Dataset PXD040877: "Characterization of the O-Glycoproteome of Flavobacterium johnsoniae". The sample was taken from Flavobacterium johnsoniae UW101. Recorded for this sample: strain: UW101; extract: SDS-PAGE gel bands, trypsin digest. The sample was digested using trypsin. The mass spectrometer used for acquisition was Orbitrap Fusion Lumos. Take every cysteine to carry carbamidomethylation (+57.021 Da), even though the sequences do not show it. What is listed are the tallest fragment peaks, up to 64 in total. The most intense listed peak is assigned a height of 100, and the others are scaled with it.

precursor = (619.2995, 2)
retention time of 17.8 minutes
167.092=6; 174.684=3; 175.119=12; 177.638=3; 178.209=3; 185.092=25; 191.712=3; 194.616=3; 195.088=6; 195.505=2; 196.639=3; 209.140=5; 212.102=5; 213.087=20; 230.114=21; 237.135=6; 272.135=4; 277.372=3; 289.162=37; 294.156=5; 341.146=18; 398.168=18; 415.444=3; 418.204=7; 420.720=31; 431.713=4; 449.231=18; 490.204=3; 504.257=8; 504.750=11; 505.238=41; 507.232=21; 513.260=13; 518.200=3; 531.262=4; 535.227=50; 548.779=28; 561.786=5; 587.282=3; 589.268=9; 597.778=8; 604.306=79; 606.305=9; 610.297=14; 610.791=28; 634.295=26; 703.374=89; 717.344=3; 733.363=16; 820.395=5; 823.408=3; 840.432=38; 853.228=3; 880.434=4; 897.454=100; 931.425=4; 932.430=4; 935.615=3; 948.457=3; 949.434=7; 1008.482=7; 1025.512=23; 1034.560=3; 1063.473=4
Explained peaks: 175.119 = y1 | 289.162 = y2 | 418.204 = y3 | 505.238 = y4 | 604.306 = y5 | 703.374 = y6 | 840.432 = y7 | 420.720 = y7^2 | 897.454 = y8 | 449.231 = y8^2 | 1025.512 = y9 | 513.260 = y9^2 | 548.779 = y10^2 | 213.087 = b2 | 341.146 = b3 | 398.168 = b4 | 535.227 = b5 | 634.295 = b6 | 733.363 = b7 | 820.395 = b8 | 949.434 = b9 | 1063.473 = b10 | 272.135 = y2-17 | 587.282 = y5-17 | 823.408 = y7-17 | 880.434 = y8-17 | 1008.482 = y9-17 | 504.257 = y9-18^2 | 504.750 = y9-17^2 | 518.200 = b5-17 | 931.425 = b9-18 | 185.092 = a2 | 507.232 = a5 | 610.297 = precursor-18^2 | 610.791 = precursor-17^2 | 167.092 = internal-GH-28 | 195.088 = internal-GH | 209.140 = internal-HV-28 | 237.135 = internal-HV | 294.156 = internal-GHV | 932.430 = b9-18 iso1
Rank 1: [Delta:H(2)C(2)]-DAQGHVVSENR
Confidence: good, 90%
Other contenders: none close
Theoretical neutral mass: 1236.5847 Da
Error: -0.2 ppm
Intensity explained: 89%
Cleavages seen: 10 of 10
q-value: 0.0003
Source protein: YD repeat protein (Fjoh_2667, A5FDH9)
Protein's organism: Flavobacterium johnsoniae
Observed mass: 1236.584 Da